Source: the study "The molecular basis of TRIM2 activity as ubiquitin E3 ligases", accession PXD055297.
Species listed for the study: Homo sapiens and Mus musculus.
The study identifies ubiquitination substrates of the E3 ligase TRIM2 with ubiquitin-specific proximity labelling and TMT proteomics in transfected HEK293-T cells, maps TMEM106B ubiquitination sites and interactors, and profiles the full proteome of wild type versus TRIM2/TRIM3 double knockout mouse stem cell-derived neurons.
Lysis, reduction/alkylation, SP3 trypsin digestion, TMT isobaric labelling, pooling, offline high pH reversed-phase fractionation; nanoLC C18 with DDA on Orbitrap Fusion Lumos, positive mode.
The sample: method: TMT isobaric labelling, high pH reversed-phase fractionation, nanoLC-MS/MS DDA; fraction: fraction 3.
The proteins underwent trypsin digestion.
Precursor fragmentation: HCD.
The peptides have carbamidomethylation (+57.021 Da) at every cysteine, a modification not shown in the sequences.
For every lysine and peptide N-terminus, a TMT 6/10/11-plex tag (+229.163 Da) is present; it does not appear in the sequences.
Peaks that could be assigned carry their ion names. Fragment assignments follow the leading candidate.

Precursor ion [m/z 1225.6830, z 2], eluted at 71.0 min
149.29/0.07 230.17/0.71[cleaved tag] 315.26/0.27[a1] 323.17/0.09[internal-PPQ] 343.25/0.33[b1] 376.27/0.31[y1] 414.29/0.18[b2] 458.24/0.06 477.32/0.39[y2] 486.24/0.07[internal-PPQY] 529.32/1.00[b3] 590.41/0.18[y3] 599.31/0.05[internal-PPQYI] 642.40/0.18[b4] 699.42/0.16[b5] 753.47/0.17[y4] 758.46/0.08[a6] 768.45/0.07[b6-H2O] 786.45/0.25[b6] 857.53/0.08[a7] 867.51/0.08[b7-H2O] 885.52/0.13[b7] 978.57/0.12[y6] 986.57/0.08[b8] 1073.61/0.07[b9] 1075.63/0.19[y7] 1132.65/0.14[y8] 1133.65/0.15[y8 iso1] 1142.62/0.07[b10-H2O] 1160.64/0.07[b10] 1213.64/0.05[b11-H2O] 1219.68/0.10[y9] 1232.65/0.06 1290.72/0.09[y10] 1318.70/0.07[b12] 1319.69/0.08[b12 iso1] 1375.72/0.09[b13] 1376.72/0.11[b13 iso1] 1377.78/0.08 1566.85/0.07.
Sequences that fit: {"IADIGSVTSSASGPPQYITK": "very high"}
Bonds covered: 18 of 19
Protein match: RRP12-like protein (Rrp12, Q6P5B0)